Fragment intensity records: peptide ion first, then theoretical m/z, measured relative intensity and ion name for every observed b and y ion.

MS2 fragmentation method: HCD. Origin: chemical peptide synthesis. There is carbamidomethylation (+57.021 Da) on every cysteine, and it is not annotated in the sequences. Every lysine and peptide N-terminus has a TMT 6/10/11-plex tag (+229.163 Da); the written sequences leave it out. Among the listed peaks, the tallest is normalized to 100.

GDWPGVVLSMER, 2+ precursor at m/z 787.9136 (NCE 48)
175.119	37	y1
287.192	10	b1
304.162	3	y2
402.219	100	b2
435.202	4	y3
494.268	1	y9(2+)
522.234	5	y4
588.298	22	b3
635.318	4	y5
685.351	4	b4
734.387	3	y6
742.372	37	b5
833.455	1	y7
841.441	15	b6
890.476	3	y8
940.509	4	b7
987.529	8	y9
1173.609	9	y10

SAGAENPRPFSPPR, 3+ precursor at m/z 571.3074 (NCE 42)
175.119	74	y1
272.172	11	y2
317.202	21	b1
350.692	4	y6(2+)
369.224	40	y3
388.239	17	b2
428.743	2	y7(2+)
445.261	42	b3
456.257	24	y4
477.269	11	y8(2+)
506.772	20	b8(2+)
516.298	64	b4
534.291	15	y9(2+)
598.812	4	y10(2+)
603.325	14	y5
628.833	14	b10(2+)
645.341	60	b5
662.841	4	y12(2+)
672.349	24	b11(2+)
698.360	4	y13(2+)
700.378	100	y6
759.383	35	b6
769.402	6	b13(2+)
856.436	3	b7

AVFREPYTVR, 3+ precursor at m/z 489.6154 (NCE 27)
175.119	97	y1
274.187	9	y2
301.207	7	b1
318.179	37	y5(2+)
352.226	70	b4(2+)
375.235	14	y3
400.276	38	b2
416.748	100	b5(2+)
460.751	5	y7(2+)
465.274	4	b6(2+)
538.298	12	y4
546.806	20	b7(2+)
583.819	13	y9(2+)
597.329	68	b8(2+)
635.351	98	y5
646.864	96	b9(2+)
764.394	22	y6
1193.652	4	b8

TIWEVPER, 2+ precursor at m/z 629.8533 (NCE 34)
175.119	100	y1
304.162	2	y2
331.218	47	b1
401.214	28	y3
444.302	36	b2
500.283	66	y4
629.325	10	y5
759.424	62	b4
815.405	15	y6
858.492	31	b5
928.489	11	y7
1084.588	10	b7

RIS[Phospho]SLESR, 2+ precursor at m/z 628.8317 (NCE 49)
175.119	64	y1
262.151	100	y2
386.271	33	b1
391.194	5	y3
499.355	2	b2
504.278	3	y4
591.310	6	y5

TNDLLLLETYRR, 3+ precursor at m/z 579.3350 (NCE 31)
175.119	80	y1
298.169	30	y4(2+)
419.233	20	y6(2+)
475.775	10	y7(2+)
560.288	90	b3
588.859	80	y9(2+)
595.331	20	y4
673.372	70	b4
724.374	20	y5
781.443	80	b11(2+)
786.456	100	b5
837.458	20	y6
899.540	50	b6
1141.667	10	b8

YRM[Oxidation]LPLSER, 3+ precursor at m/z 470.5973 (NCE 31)
175.119	52	y1
275.171	26	b2(2+)
301.169	21	y5(2+)
304.162	3	y2
348.689	5	b3(2+)
391.194	16	y3
393.234	5	b1
405.231	6	b4(2+)
504.278	18	y4
510.299	5	b6(2+)
549.335	2	b2
553.815	6	b7(2+)
601.330	100	y5
618.336	11	b8(2+)
714.414	18	y6
861.450	2	y7
1017.551	2	y8

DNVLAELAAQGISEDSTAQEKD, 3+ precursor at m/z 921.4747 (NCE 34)
345.197	3	b1
459.240	5	b2
491.303	30	y2
558.308	20	b3
620.345	30	y3
671.393	33	b4
742.430	34	b5
748.404	29	y4
819.441	29	y5
871.472	100	b6
920.489	15	y6
984.556	35	b7
1007.521	19	y7
1055.593	37	b8
1122.548	20	y8
1126.631	25	b9
1251.590	12	y9
1254.689	8	b10
1311.711	8	b11
1338.622	37	y10
1424.795	4	b12
1451.706	3	y11
1508.728	10	y12
1511.827	2	b13